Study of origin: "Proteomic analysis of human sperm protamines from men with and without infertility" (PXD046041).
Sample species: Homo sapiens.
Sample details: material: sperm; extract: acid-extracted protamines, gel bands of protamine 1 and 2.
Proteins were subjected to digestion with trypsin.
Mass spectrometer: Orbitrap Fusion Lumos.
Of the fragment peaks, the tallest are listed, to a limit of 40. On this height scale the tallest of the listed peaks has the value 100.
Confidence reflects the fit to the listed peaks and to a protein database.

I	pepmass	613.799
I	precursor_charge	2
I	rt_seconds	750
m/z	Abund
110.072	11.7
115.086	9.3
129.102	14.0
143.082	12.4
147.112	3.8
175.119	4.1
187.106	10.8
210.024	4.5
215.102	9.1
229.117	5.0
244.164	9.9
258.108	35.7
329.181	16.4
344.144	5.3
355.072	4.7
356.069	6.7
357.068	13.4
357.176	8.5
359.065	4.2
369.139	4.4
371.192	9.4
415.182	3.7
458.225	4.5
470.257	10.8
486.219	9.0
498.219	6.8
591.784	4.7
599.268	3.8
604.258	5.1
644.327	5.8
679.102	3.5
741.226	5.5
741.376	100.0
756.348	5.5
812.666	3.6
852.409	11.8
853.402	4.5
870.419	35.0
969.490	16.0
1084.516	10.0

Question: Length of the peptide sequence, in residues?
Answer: Length: 12 residues.

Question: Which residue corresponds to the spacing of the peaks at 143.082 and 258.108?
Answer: Gap: 115.026 | Match: aspartate (D) | Residue mass: 115.027

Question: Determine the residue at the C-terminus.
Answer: Lysine, symbol K.

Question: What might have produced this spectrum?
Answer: AADVEPSSPEPK (99%)

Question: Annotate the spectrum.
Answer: a2 (115.086), y1-H2O (129.102), b2 (143.082), y1 (147.112), int. DV-CO (187.106), int. DV (215.102), int. VE (229.117), y2 (244.164), b3 (258.108), a4 (329.181), int. DVE (344.144), b4 (357.176), y7²⁺ (371.192), int. ADVE (415.182), a5 (458.225), y4 (470.257), b5 (486.219), int. PSSPE (498.219), y6 (644.327), y7 (741.376), y8-H2O (852.409), y8-NH3 (853.402), y8 (870.419), y9 (969.490), y10 (1084.516)

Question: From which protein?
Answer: Nuclear pore complex-interacting protein family member B11 (NPIPB11, E5RHQ5), residues 1116 to 1127 (shared; other genes: 5).

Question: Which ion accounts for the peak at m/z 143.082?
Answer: m/z 143.082 is assigned as b2, that is, the first 2 residues (AA), charge 1+.

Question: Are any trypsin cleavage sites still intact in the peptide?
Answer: Zero.